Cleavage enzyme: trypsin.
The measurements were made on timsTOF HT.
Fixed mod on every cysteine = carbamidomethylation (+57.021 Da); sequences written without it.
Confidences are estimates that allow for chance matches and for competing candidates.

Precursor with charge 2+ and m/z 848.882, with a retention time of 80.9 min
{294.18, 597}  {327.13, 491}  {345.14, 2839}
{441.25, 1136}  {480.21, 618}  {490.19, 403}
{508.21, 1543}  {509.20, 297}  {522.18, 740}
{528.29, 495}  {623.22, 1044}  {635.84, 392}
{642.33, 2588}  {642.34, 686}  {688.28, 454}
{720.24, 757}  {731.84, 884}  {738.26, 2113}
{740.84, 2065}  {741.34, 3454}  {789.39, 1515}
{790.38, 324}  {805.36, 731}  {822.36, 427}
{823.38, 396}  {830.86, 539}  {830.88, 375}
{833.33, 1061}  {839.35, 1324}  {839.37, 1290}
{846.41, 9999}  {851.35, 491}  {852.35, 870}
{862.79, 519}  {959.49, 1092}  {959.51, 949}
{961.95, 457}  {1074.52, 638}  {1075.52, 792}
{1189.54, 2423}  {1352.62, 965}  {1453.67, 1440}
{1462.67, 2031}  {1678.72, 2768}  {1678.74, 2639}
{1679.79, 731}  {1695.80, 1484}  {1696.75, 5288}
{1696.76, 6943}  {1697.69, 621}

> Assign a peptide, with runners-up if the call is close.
{"SEQYDDIGFNSFFK": "99%"}

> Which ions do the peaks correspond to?
294.18 (y_2 +FK), 441.25 (y_3 +F), 528.29 (y_4 +S), 642.33 (y_5 +N), 789.39 (y_6 +F), 846.41 (y_7 +G), 959.51 (y_8 +I), 1074.52 (y_9 +D), 1189.54 (y_10 +D), 1352.62 (y_11 +Y), 740.84 (y_12++ +Q), 805.36 (y_13++ +E), 345.14 (b_3 +SEQ), 508.21 (b_4 +Y), 623.22 (b_5 +D), 738.26 (b_6 +D), 851.35 (b_7 +I), 1462.67 (y_12-H2O), 731.84 (y_12-H2O++), 327.13 (b_3-H2O), 490.19 (b_4-H2O), 720.24 (b_6-H2O), 833.33 (b_7-H2O), 480.21 (a_4), 1696.75 (parent), 522.18 (int QYDD), 741.34 (y_12++ iso1), 1075.52 (y_9 iso1)

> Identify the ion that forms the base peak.
What appears at m/z 846.41 is y_7, namely the last 7 residues (GFNSFFK), charge 1+.